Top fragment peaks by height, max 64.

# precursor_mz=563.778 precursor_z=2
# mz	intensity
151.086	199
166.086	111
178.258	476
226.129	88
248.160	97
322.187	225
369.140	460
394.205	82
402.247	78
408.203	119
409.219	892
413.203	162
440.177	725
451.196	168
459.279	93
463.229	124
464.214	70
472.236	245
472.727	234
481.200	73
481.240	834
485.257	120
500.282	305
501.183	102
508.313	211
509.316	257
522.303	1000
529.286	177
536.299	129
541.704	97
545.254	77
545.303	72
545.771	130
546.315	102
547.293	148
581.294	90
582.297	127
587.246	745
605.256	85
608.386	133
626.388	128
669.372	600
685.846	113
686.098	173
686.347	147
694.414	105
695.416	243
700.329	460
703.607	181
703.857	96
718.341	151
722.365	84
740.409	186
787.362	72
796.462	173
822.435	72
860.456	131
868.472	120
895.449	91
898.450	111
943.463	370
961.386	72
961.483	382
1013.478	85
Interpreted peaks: 166.086 y1 +F, 322.187 y2 +R, 409.219 y3 +S, 522.303 y4 +L, 669.372 y5 +F, 740.409 y6 +A, 868.472 y7 +Q, 605.256 b5, 718.341 b6 +L, 961.483 b8 +SR, 481.240 b8 2+, 369.140 b3-H2O, 440.177 b4-H2O, 587.246 b5-H2O, 700.329 b6-H2O, 787.362 b7-H2O, 943.463 b8-H2O, 472.236 b8-H2O 2+, 472.727 b8-NH3 2+
Best candidate: EEQAFLSRF (confidence 99%)
Mods: none
Formula: C51H75N13O16
Calculated monoisotopic mass: 1125.5455 Da
Intensity explained: 56%
Backbone bonds with an ion: 7 of 8
From protein: Period circadian protein homolog 1 (PER1, O15534)
Organism: Homo sapiens
Precursor neutral mass: 1125.541 Da
Residues the ladder does not order: none

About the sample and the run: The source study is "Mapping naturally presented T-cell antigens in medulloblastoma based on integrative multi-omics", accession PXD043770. The analysed material came from Homo sapiens. The sample: material: brain tumor tissue; clinical group: medulloblastoma; extract: HLA class I immunoprecipitation (W6/32). Take into account that no protease digestion was applied to these peptides. Instrument used: Orbitrap Fusion Lumos. Fragmentation used: CID.